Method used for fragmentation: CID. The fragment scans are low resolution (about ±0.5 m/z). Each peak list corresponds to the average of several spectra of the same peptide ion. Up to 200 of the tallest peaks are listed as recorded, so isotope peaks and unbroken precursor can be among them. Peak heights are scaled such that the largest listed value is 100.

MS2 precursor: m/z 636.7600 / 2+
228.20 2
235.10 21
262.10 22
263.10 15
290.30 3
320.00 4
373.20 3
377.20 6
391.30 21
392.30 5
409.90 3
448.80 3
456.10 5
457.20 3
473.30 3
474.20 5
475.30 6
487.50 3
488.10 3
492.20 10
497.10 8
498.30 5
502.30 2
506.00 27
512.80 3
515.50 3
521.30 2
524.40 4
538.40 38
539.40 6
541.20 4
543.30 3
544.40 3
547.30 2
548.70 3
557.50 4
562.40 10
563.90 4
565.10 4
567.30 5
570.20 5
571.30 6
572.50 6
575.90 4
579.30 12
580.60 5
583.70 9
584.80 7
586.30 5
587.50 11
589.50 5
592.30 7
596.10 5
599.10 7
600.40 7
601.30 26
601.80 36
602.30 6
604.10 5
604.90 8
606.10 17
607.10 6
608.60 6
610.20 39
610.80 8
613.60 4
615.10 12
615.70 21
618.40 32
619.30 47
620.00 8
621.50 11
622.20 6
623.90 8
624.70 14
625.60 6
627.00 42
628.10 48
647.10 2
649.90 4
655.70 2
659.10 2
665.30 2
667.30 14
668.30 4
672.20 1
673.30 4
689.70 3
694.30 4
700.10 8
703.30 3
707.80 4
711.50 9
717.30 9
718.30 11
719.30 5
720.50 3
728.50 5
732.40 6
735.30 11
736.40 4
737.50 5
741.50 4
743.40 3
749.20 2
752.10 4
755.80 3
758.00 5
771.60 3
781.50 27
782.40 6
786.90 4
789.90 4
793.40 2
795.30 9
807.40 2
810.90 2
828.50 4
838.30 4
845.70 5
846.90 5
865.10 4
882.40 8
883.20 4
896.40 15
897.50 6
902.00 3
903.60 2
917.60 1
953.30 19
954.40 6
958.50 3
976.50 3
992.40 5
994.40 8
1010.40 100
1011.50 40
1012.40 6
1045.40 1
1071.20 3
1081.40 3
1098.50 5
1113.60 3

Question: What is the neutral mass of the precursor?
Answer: First m/z − 1.00728, then × 2: 1271.505 Da.

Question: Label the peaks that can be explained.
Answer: 262.10 [y2], 538.40 [y4], 667.30 [y5], 781.50 [y6], 896.40 [y7], 953.30 [y8], 1010.40 [y9], 506.00 [y9 2+], 579.30 [y10 2+], 377.20 [b4], 492.20 [b5], 606.10 [b6], 735.30 [b7], 882.40 [b8], 1098.50 [b10], 992.40 [y9-H2O], 474.20 [b5-H2O], 717.30 [b7-H2O], 718.30 [b7-NH3], 994.40 [b9-NH3], 1081.40 [b10-NH3], 235.10 [a2], 391.30 [y3 or y6 2+], 628.10 [precursor-H2O 2+], 539.40 [y4 M+1], 607.10 [b6 M+1], 668.30 [y5 M+1], 719.30 [b7-NH3 M+1], 736.40 [b7 M+1], 782.40 [y6 M+1], 897.50 [y7 M+1], 954.40 [y8 M+1], 1011.50 [y9 M+1]

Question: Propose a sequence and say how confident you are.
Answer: DFGGDNEFESR
Chance of being right: 0.99

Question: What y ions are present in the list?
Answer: y2, y4, y5, y6, y7, y8, y9 and y10.

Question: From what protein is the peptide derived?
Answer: Inclusion body clearance protein IML2 (SPBC83.16c, O94699), residues 533 to 543.

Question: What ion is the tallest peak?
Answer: m/z 1010.40 is labelled y9, which refers to the last 9 residues (GGDNEFESR), charge 1+.

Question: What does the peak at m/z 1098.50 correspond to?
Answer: Assignment for m/z 1098.50: b10, i.e. the first 10 residues (DFGGDNEFES), charge 1+.